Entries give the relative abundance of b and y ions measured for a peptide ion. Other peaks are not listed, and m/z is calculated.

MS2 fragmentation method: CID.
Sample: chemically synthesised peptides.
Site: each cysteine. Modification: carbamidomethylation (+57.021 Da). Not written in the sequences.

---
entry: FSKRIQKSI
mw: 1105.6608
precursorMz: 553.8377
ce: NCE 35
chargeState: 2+
mz_values: [219.134, 235.108, 347.229, 363.203, 372.740, 380.727, 436.787, 444.774, 475.287, 480.303, 488.290, 519.304, 588.372, 632.388, 744.473, 760.446, 872.568, 888.541]
intensity_values: [3, 2, 7, 2, 2, 1, 9, 100, 12, 6, 38, 4, 3, 5, 4, 20, 3, 9]
assignment: ["y2", "b2", "y3", "b3", "y6^2", "b6^2", "y7^2", "b7^2", "y4", "y8^2", "b8^2", "b4", "y5", "b5", "y6", "b6", "y7", "b7"]

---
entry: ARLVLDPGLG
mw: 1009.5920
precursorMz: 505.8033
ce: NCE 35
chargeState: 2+
mz_values: [189.123, 343.198, 411.745, 440.298, 458.225, 468.287, 470.285, 553.382, 571.309, 668.409, 822.483]
intensity_values: [1, 19, 4, 3, 7, 100, 8, 9, 2, 21, 11]
assignment: ["y2", "y4", "b8^2", "b4", "y5", "b9^2", "y9^2", "b5", "y6", "b6", "b8"]

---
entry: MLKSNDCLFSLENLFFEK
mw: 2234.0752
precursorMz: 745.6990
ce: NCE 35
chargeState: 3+
mz_values: [245.132, 276.155, 345.168, 373.227, 399.213, 423.224, 425.183, 460.259, 463.735, 481.725, 520.277, 555.260, 563.793, 570.292, 574.302, 598.776, 637.327, 655.318, 683.376, 689.329, 693.869, 719.839, 773.884, 776.860, 797.419, 831.398, 833.402, 849.359, 888.419, 906.937, 926.462, 931.935, 962.443, 980.471, 995.983, 1039.546, 1044.992, 1052.525, 1109.512, 1126.578, 1196.544, 1273.646, 1309.628]
intensity_values: [3, 11, 2, 7, 2, 62, 6, 5, 5, 12, 11, 29, 15, 100, 9, 15, 46, 37, 29, 19, 7, 57, 5, 13, 56, 4, 75, 17, 5, 77, 96, 11, 30, 35, 23, 27, 47, 5, 24, 47, 7, 17, 3]
assignment: ["b2", "y2", "b6^2", "b3", "y6^2", "y3", "b7^2", "b4", "y7^2", "b8^2", "y8^2", "b9^2", "y9^2", "y4", "b5", "b10^2", "y10^2", "b11^2", "y5", "b6", "y11^2", "b12^2", "y12^2", "b13^2", "y6", "y13^2", "b14^2", "b7", "y14^2", "b15^2", "y7", "y15^2", "b8", "b16^2", "y16^2", "y8", "b17^2", "y17^2", "b9", "y9", "b10", "y10", "b11"]

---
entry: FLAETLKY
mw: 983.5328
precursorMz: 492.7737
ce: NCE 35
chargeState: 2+
mz_values: [182.081, 261.160, 310.176, 327.179, 332.197, 402.237, 423.260, 461.239, 524.308, 562.287, 653.350, 675.371, 724.388, 803.466, 837.472]
intensity_values: [17, 33, 7, 3, 6, 6, 3, 6, 8, 3, 12, 17, 100, 25, 5]
assignment: ["y1", "b2", "y2", "y5^2", "b3", "b7^2", "y3", "b4", "y4", "b5", "y5", "b6", "y6", "b7", "y7"]

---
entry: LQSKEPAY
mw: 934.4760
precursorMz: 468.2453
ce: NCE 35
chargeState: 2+
mz_values: [182.081, 242.150, 253.118, 329.182, 350.171, 377.708, 411.703, 457.277, 586.320, 607.309, 694.341, 754.409, 822.399]
intensity_values: [11, 35, 1, 3, 7, 7, 15, 5, 6, 5, 100, 18, 2]
assignment: ["y1", "b2", "y2", "b3", "y3", "b7^2", "y7^2", "b4", "b5", "y5", "y6", "b7", "y7"]